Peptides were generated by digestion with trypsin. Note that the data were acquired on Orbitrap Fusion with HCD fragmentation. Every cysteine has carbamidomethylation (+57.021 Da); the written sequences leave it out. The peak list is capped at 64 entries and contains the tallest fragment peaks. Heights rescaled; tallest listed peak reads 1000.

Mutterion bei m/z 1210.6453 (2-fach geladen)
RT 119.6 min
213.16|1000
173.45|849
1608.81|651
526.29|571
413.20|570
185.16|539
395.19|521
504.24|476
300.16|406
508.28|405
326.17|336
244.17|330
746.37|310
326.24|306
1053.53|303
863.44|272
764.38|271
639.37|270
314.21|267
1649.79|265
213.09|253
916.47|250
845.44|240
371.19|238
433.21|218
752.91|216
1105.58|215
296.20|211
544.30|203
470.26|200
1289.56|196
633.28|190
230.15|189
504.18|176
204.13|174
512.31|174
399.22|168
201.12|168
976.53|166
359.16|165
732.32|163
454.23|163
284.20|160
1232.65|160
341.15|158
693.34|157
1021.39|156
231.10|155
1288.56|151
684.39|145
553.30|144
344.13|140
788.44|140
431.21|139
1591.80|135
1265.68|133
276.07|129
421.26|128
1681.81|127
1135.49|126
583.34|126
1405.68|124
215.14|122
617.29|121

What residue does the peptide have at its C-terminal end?
Lysine (K).

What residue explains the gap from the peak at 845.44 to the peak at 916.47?
Taking the difference yields 71.03, in agreement with alanine (A), residue mass 71.04.

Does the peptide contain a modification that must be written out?
None to report.

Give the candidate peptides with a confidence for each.
1. IVIADATKPMDVLHAVLEANDGK	99%

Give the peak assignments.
{"a2": 185.16, "y2": 204.13, "b2": 213.16, "int. VIA": 284.20, "int. IAD": 300.16, "b3": 326.24, "int. PMD": 344.13, "int. ADAT": 359.16, "int. IADA": 371.19, "int. VIAD": 399.22, "int. VLHA": 421.26, "y4": 433.21, "y5": 504.24, "b5": 512.31, "b6": 583.34, "y6": 633.28, "b7": 684.39, "int. PMDVLH": 693.34, "y7": 746.37, "b14 2+": 752.91, "b15 2+": 788.44, "y8": 845.44, "y9": 916.47, "y10": 1053.53, "y12": 1265.68, "y15": 1608.81}

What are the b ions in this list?
b2, b3, b5, b6, b7, b14 and b15.

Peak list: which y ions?
y2, y4, y5, y6, y7, y8, y9, y10, y12 and y15.

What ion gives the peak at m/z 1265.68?
The m/z 1265.68 peak is y12, meaning the last 12 residues (VLHAVLEANDGK), charge 1+.

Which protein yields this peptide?
L-erythro-3,5-diaminohexanoate dehydrogenase N-terminal domain-containing protein (HMPREF0397_0995, D5RCR0), residues 240 to 262.